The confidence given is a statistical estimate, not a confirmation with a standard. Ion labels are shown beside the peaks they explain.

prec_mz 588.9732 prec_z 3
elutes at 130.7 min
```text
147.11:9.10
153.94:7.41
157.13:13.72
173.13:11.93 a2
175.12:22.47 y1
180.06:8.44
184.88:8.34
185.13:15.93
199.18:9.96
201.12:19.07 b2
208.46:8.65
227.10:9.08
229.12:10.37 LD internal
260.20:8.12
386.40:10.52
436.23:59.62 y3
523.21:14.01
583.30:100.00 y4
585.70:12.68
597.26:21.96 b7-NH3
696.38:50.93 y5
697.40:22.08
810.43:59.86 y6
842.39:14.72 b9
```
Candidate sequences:
1) ISGNNAGLDLNLFNFR, probability 0.90
Modified residues: none
Chemical formula: C78H121N23O24
Matched intensity: 70%
Bonds covered: 7 of 15
Source protein: Cytochrome c domain-containing protein (Bd1159, Q6MNS8)
Protein positions: 178-193
Residues the ladder does not order: I1-S2, G3-D9, N14-F15

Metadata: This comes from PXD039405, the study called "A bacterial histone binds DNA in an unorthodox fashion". Sample details: organism: Bdellovibrio bacteriovorus; material: cells; extract: whole cell extract; method: Q Exactive, HCD, 120 min gradient. Digest: trypsin. Fragmented using HCD.